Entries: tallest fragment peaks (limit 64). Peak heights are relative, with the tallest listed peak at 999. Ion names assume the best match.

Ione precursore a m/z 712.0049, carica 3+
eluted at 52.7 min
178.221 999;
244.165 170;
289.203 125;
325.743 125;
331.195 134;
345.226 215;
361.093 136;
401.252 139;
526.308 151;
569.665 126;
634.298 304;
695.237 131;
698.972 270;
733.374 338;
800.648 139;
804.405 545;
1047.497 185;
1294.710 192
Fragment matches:
345.226,y3
634.298,y5
733.374,y6
804.405,y7
1047.497,y9
Best match: QLEMQK[GG]SQNEAVC[Carbamidomethyl]EGLR (90%)
Modified residues: a diglycine remnant of ubiquitin on K6 and carbamidomethylation on C13
Chemical formula: C85H144N28O32S2
Calculated mass: 2132.9943 Da
Mass error: -0.7 ppm
Cleavages seen: 5 of 16
Source protein: Protein regulator of cytokinesis 1 (PRC1, O43663)
Location: 224-240
Measured neutral mass: 2132.993 Da

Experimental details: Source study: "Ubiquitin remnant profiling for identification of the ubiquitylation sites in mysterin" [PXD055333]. The sample was sourced from Homo sapiens. Recorded for this sample: strain: HEK293T; material: cells; genotype: mysterin RING finger and RZ finger mutant (H4014N/H4509A) overexpression; extract: K-ε-GG ubiquitin remnant peptide enrichment. Peptides were produced with trypsin as the protease. Fragmentation: HCD; instrument: Orbitrap Fusion Lumos.